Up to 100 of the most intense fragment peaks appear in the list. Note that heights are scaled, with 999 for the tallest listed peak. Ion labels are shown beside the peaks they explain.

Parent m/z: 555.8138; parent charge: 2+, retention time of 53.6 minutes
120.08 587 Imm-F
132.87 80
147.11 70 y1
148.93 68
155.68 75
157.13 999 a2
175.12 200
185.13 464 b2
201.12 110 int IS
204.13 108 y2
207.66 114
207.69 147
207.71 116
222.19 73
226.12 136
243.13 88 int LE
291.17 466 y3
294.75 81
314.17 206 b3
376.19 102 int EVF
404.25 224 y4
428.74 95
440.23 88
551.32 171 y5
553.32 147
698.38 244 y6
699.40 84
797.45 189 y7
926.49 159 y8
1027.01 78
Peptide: ALEVFFISGK
Posterior probability: 0.99
Modified residues: none | Molecular formula: C54H83N11O14 | Monoisotopic mass: 1109.6121 Da | Precursor error: +0.9 ppm | Intensity explained: 73% | Bond coverage: 8 of 9 | Residues whose order the peaks leave open: A1-L2

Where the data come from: Protease for the digest: trypsin. Data were collected with HCD fragmentation on Q Exactive.